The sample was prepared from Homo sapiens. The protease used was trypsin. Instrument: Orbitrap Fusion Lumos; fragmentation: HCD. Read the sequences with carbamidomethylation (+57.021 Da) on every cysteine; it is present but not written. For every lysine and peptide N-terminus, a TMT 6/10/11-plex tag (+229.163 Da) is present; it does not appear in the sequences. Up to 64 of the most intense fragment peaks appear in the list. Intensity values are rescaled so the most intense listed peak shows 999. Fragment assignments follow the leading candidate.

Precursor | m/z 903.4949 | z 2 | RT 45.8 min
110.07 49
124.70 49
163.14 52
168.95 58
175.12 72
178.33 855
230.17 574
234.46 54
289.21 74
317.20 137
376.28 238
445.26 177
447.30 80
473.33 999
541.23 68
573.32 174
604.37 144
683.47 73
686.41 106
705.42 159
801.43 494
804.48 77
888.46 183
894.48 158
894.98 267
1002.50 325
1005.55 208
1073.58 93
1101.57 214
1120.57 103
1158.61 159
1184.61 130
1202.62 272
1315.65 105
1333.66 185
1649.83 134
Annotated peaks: 230.17 tag ion; 289.21 a1; 317.20 b1; 376.28 y1; 445.26 b2; 473.33 y2; 573.32 b3; 604.37 y3; 686.41 b4; 705.42 y4; 801.43 b5; 804.48 y5; 888.46 b6; 894.48 parent-H2O^2; 894.98 parent-NH3^2; 1002.50 b7; 1005.55 y7; 1073.58 a8; 1101.57 b8; 1120.57 y8; 1184.61 b9-H2O; 1202.62 b9; 1315.65 b10-H2O; 1333.66 b10
Call: SQQLDSNVTMPK
Confidence: confident
Mods: only the fixed ones | Formula: C71[13C]8H134N18[15N]2O25S | Monoisotopic mass: 1804.9759 Da | Precursor mass error: -0.3 ppm | Bonds covered: 11 of 11 | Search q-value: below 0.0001 | From protein: Gem-associated protein 2 (GEMIN2, O14893) | Neutral mass: 1804.975 Da